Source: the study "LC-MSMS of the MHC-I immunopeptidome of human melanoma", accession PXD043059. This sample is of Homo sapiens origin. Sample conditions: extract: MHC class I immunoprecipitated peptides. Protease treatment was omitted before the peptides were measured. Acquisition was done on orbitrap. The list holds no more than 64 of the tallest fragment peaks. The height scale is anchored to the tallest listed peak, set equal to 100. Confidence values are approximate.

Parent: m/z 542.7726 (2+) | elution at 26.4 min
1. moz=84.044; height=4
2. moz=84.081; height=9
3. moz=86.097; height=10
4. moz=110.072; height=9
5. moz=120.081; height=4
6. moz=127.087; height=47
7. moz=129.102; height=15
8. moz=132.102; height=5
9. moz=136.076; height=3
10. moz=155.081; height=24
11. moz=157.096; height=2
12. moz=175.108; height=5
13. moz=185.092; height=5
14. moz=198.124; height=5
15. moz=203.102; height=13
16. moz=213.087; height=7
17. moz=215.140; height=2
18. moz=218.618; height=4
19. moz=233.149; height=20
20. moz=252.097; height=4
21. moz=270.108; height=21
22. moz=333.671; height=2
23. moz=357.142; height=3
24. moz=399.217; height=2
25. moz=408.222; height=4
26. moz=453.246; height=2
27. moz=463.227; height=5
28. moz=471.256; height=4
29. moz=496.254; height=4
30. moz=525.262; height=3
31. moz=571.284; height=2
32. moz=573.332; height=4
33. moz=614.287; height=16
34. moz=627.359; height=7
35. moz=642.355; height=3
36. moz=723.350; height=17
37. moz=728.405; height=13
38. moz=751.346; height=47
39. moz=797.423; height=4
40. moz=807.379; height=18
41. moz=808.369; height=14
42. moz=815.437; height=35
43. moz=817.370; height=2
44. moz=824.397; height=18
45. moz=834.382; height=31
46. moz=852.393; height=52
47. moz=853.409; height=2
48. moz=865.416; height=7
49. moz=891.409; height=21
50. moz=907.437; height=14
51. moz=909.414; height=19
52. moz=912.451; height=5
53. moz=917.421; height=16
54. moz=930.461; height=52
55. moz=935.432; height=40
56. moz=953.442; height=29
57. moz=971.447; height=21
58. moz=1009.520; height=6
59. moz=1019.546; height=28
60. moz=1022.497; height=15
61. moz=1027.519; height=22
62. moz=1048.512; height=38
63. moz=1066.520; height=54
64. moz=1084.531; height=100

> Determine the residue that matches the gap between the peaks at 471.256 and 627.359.
The gap comes to 156.103. The residue that fits is arginine (R), residue mass 156.101.

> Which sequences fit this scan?
GPDSTRHTTL
Posterior probability: 0.99
Also possible: none found

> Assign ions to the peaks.
prec (1084.53) | b(8) (852.39) | y(8) (930.46) | b(7) (751.35) | a(2) (127.09) | b(9)-H2O (935.43) | y(7) (815.44) | b(8)-H2O (834.38) | b(9) (953.44) | b(2) (155.08) | y(9) (1027.52) | b(3) (270.11) | y(2) (233.15) | a(8) (824.40) | a(7) (723.35) | b(6) (614.29) | internal TT (203.10) | y(6) (728.41) | imm(L/I) (86.10) | imm(H) (110.07) | y(5) (627.36) | internal PD (213.09) | internal PD-CO (185.09) | internal TT-CO (175.11) | y(8)-H2O (912.45) | y(1) (132.10) | y(7)(2+) (408.22) | b(3)-H2O (252.10) | y(4) (471.26) | y(7)-H2O (797.42) | b(4) (357.14) | y(2)-H2O (215.14) | y(4)-H2O (453.25) | y(7)-H2O(2+) (399.22)